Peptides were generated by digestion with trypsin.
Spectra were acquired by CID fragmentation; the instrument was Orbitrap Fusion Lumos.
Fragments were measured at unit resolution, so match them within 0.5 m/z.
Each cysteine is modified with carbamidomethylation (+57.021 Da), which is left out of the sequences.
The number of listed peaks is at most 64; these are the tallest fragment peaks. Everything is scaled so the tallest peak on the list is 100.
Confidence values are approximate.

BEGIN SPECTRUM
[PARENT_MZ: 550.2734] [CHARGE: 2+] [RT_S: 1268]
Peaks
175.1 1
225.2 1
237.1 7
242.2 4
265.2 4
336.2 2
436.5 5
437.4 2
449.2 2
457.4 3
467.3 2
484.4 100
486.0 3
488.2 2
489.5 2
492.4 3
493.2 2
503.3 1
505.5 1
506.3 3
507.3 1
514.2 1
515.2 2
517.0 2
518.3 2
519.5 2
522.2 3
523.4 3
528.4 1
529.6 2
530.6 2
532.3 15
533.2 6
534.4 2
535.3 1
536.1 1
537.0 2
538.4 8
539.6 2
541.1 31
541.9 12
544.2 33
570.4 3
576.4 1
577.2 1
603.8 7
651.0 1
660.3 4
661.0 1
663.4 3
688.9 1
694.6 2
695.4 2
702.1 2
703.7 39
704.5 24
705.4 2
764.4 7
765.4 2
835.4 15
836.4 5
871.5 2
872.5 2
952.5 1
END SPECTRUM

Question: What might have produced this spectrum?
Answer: TYATSSNLSR [0.99]

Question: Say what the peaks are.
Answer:
237.1 a_2
265.2 b_2
336.2 b_3
506.3 b_5-H2O
541.1 precursor-H2O^2
663.4 y_6
764.4 y_7
765.4 y_7 isotope
835.4 y_8
836.4 y_8 isotope

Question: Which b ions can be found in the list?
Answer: b2 and b3.

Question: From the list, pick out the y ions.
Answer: y6, y7 and y8.